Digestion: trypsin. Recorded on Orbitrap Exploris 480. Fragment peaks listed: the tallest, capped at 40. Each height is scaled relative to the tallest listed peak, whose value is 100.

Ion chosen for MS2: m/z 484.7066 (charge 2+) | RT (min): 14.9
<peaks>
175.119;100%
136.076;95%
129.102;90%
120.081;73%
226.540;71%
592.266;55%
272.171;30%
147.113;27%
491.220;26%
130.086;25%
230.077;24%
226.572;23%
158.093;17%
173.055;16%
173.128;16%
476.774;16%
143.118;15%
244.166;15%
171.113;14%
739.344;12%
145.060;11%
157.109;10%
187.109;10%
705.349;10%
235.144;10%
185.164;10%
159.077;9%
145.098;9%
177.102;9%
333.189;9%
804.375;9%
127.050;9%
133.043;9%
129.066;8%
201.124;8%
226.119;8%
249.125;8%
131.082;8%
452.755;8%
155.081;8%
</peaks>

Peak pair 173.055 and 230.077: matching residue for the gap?
gap=57.022; residue=glycine (G); residue mass=57.021

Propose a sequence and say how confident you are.
DGGFTSNDR (0.99)

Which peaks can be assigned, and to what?
y1: 175.119
F immonium: 120.081
y5: 592.266
y4: 491.220
b3: 230.077
y1-NH3: 158.093
b2: 173.055
y6: 739.344
a2: 145.060
y1-H2O: 157.109

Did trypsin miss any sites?
No.

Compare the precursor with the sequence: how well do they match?
Taking 484.7070 as the calculated m/z, the error equals -0.9 ppm.